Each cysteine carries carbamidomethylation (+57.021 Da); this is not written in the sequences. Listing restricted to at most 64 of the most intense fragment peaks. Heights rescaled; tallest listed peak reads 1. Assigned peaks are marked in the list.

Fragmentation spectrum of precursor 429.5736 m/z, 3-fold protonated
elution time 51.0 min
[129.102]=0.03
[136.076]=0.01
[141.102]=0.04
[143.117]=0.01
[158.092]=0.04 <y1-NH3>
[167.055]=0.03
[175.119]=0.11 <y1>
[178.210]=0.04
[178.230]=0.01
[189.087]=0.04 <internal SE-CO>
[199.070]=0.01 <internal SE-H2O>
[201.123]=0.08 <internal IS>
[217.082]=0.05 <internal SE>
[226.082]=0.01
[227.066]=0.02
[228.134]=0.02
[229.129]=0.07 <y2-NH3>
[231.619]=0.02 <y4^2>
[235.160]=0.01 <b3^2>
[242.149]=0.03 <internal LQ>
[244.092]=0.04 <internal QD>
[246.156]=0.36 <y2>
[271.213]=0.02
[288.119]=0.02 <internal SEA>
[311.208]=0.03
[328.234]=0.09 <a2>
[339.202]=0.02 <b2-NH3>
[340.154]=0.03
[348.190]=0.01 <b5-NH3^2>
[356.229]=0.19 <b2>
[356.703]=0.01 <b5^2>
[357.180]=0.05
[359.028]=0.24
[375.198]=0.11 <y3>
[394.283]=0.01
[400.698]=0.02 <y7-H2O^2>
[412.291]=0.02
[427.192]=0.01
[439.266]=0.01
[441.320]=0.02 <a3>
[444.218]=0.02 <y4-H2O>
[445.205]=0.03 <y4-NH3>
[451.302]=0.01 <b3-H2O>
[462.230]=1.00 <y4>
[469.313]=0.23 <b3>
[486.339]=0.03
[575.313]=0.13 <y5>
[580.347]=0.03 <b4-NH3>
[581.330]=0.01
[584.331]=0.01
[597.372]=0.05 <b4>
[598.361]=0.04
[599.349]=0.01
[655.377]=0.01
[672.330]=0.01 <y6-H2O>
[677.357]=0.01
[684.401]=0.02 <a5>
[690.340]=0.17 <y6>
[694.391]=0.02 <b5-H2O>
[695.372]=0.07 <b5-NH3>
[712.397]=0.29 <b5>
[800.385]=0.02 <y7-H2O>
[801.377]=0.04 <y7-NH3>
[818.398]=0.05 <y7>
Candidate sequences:
1. K(+114.04)LLQDISEAR: 0.99
Mods: a diglycine remnant of ubiquitin on K1; Formula: C54H95N17O19; Theoretical neutral mass: 1285.6990 Da; Share of listed intensity explained: 82%; From protein: E3 ubiquitin-protein ligase RNF213 (RNF213, Q63HN8); Neutral mass: 1285.699 Da; Order not shown by the fragments: K1-L2

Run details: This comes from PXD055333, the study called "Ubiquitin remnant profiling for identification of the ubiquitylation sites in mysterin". The material is from Homo sapiens. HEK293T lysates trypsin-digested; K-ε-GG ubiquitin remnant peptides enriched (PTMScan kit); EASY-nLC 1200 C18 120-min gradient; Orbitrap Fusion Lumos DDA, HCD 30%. Conditions of this sample: strain: HEK293T; material: cells; genotype: mysterin wild type overexpression; extract: K-ε-GG ubiquitin remnant peptide enrichment. Peptides were produced with trypsin as the protease. Instrument: Orbitrap Fusion Lumos; fragmentation: HCD.